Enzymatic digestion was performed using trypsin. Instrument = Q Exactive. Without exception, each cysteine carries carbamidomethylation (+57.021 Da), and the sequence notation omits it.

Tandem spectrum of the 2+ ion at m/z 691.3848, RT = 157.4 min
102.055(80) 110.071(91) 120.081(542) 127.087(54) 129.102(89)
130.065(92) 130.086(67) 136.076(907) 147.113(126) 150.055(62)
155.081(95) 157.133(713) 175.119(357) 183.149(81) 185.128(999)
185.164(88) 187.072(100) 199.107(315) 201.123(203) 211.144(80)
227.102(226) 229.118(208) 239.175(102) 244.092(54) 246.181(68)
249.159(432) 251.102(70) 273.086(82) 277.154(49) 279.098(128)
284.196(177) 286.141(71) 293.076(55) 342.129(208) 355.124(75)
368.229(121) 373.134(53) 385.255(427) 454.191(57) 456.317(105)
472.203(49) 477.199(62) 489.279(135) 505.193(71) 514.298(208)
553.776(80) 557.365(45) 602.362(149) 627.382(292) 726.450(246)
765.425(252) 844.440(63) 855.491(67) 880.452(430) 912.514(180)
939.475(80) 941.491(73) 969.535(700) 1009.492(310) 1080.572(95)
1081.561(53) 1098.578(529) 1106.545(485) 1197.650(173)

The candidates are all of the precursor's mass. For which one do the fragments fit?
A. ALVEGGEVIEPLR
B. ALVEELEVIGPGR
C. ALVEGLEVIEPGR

Answer A: ALVEGGEVIEPLR. How many b and y ions does each candidate match? 12 for A, 6 for B and 7 for C.

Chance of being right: 99%
Fragment ions: 185.128 = b2, 157.133 = a2, 969.535 = y9, 1098.578 = y10, 385.255 = y3, 175.119 = y1, 199.107 = int EP-CO, 627.382 = y5, 726.450 = y6, 227.102 = int EP, 514.298 = y4, 229.118 = int VE, 201.123 = int VE-CO, 912.514 = y8, 284.196 = b3, 1197.650 = y11, 368.229 = y3-NH3, 187.072 = int EG, 1080.572 = y10-H2O, 183.149 = int PL-CO, 211.144 = int PL, 102.055 = imm E, 286.141 = int VEG, 855.491 = y7, 244.092 = int EGG, 373.134 = int EGGE
Looks chimeric with: YLPEDYINTVR/2 at m/z 691.85, with 277.154 = b2, 489.279 = y4, 602.362 = y5, 765.425 = y6, 880.452 = y7, 1009.492 = y8, 1106.545 = y9